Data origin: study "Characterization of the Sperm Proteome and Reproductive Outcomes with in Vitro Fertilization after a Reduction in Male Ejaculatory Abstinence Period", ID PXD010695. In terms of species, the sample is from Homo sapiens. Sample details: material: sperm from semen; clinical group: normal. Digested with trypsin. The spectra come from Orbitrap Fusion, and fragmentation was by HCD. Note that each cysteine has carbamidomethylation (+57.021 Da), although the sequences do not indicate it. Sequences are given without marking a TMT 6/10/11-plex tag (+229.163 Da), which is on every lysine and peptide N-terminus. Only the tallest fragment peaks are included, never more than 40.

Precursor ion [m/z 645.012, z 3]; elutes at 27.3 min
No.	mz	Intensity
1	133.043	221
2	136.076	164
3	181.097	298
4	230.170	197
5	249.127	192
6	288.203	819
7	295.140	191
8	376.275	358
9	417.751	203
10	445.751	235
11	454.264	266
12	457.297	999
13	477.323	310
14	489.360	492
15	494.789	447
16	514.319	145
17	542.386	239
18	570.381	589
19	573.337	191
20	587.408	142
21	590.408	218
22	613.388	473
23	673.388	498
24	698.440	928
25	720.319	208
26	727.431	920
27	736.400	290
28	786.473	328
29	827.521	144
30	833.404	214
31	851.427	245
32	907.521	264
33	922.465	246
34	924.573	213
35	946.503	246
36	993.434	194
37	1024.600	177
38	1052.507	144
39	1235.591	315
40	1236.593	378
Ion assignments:
m/z 136.076: imm Y
m/z 230.170: intact tag
m/z 288.203: y2
m/z 457.297: b2
m/z 542.386: a3
m/z 570.381: b3
m/z 573.337: y5
m/z 698.440: b4
m/z 736.400: y6
m/z 851.427: y7
m/z 922.465: y8
m/z 1235.591: y11
m/z 1236.593: y11 isotope
Putative IDs:
* LNIQPSEADYAVDIR, 0.99
Mods: only the fixed ones
Molecular formula: C82[13C]4H138N21[15N]O28
Theoretical neutral mass: 1932.0155 Da
Matched intensity: 42%
Backbone bonds with an ion: 8 of 14
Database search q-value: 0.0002
From protein: UDP-glucose:glycoprotein glucosyltransferase 1 (UGGT1, Q9NYU2)
Protein positions: 440-454
Taxon: Homo sapiens
Measured neutral mass: 1932.014 Da